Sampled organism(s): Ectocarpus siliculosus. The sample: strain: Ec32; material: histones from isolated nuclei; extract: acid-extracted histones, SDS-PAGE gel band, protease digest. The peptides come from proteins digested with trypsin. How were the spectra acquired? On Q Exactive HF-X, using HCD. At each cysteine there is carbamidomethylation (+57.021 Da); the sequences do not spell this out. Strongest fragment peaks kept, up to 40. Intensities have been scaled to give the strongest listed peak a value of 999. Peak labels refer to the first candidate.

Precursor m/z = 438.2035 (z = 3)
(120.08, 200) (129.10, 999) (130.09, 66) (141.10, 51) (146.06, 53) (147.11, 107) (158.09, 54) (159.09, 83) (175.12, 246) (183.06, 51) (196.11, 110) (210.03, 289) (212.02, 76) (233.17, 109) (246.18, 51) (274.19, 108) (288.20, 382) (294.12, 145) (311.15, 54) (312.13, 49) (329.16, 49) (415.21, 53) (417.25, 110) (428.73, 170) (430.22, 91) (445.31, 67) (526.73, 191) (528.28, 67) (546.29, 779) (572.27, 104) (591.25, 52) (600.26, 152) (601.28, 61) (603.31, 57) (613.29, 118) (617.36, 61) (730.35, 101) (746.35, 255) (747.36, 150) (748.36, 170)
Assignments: y1 (175.12), y8^2+ (526.73), y9^2+ (600.26), y1-17 (158.09), y9-18^2+ (591.25), a2 (233.17), Imm-F (120.08)
Leading candidate: IFTECDESRR (0.90)
Modified residues: only the fixed ones | Formula: C53H85N17O20S | Calculated mass: 1311.5877 Da | Error: +0.7 ppm | Intensity explained: 16% | Cleavages seen: 3 of 9 | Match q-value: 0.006 | From protein: Pyruvate kinase (Esi_0349_0012, D7FYR2) | Position in protein: 15-24 | Organism: Ectocarpus siliculosus